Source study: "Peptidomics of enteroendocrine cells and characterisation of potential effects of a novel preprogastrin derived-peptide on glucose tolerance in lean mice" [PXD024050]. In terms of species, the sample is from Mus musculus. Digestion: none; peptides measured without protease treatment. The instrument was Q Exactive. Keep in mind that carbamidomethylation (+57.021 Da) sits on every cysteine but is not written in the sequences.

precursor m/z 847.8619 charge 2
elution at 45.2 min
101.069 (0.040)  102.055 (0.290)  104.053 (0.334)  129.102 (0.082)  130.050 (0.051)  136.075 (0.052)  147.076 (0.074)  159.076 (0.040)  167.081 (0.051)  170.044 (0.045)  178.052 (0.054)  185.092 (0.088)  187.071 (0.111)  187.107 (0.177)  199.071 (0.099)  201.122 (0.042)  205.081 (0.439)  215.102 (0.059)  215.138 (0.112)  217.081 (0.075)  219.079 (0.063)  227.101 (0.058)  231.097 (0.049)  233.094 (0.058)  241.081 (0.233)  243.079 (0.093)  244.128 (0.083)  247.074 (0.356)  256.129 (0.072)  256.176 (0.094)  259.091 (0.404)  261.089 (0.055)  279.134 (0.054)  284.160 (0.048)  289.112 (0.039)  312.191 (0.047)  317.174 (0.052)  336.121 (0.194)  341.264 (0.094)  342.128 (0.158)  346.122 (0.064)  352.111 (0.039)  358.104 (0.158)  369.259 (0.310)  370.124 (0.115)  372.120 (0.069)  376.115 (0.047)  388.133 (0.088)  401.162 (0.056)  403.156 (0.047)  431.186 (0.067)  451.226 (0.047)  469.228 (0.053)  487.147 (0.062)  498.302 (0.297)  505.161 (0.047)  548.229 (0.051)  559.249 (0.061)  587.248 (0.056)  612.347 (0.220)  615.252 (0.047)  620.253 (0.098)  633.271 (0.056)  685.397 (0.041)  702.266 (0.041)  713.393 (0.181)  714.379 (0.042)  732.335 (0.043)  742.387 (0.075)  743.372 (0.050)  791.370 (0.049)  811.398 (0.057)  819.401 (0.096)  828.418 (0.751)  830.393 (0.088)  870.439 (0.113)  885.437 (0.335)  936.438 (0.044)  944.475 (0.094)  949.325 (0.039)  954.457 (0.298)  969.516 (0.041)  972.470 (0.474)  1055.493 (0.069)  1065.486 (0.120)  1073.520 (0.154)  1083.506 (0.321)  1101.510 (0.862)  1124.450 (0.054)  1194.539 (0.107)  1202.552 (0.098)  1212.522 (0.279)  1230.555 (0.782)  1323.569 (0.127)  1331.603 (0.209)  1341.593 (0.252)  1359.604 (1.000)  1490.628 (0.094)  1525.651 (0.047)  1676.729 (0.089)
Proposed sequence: RVIENTDGSEEEMDA
Reliability: secure, 99%
Alternatives: none in contention
Error: -0.5 ppm
Intensity explained: 72%
Backbone bonds with an ion: 12 of 14
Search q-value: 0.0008
Measured neutral mass: 1693.709 Da
Stretches of unproven order: R1-V2, D14-A15
Annotated peaks:
m/z 1359.604: b12+
m/z 1101.510: b10+
m/z 1230.555: b11+
m/z 828.418: b7+
m/z 972.470: b9+
m/z 205.081: y2+
m/z 259.091: internal EE
m/z 247.074: internal MD
m/z 885.437: b8+
m/z 104.053: Imm-M
m/z 1083.506: b10-H2O+
m/z 369.259: b3+
m/z 954.457: b9-H2O+
m/z 498.302: b4+
m/z 102.055: Imm-E
m/z 1341.593: b12-H2O+
m/z 241.081: internal EE-H2O
m/z 612.347: b5+
m/z 1331.603: a12+
m/z 336.121: y3+
m/z 713.393: b6+
m/z 358.104: internal EMD-H2O
m/z 1073.520: a10+
m/z 370.124: internal EEE-H2O
m/z 187.071: y2-H2O+
m/z 199.071: internal TD-H2O
m/z 1202.552: a11+
m/z 1490.628: b13+
m/z 341.264: a3+
m/z 944.475: a9+
m/z 256.176: b2+
m/z 243.079: internal EM-H2O
m/z 388.133: internal EEE
m/z 217.081: internal TD
m/z 346.122: internal SEE
m/z 219.079: internal MD-CO
m/z 233.094: internal EM-CO
m/z 811.398: b7-NH3+
m/z 261.089: internal EM
m/z 231.097: internal EE-CO
m/z 376.115: internal EMD
m/z 505.161: internal EEMD
m/z 685.397: a6+